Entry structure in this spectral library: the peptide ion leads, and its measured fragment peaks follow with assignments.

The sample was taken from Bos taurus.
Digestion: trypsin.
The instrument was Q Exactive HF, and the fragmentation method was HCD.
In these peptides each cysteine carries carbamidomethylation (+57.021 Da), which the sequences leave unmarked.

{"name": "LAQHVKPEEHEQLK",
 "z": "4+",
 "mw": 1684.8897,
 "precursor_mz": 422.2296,
 "peak_mz": [145.10,147.11,155.08,157.13,166.05,173.13,175.12,183.08,185.13,200.10,209.14,227.10,232.90,237.13,248.11,249.10,260.20,266.12,289.64,304.10,304.14,328.15,337.16,343.21,388.25,400.23,436.23,495.59,505.25,510.20,517.30,525.28,619.34,654.36,687.86,693.32,1009.49,1137.59,1374.12],
 "intensity": [19,97,32,69,24,23,55,57,37,46,71,30,17,100,28,70,31,29,20,41,62,24,60,50,22,34,43,31,34,25,29,31,24,25,24,29,68,42,24],
 "ion": ["","y1","","a2","","","","","b2","","","","","","","","y2","","","","","","AQH internal","","y3","","AQHV internal","","y8 2+","","y4","","","y5","","","y8","y9",""]}
Certainty: almost certain, 99%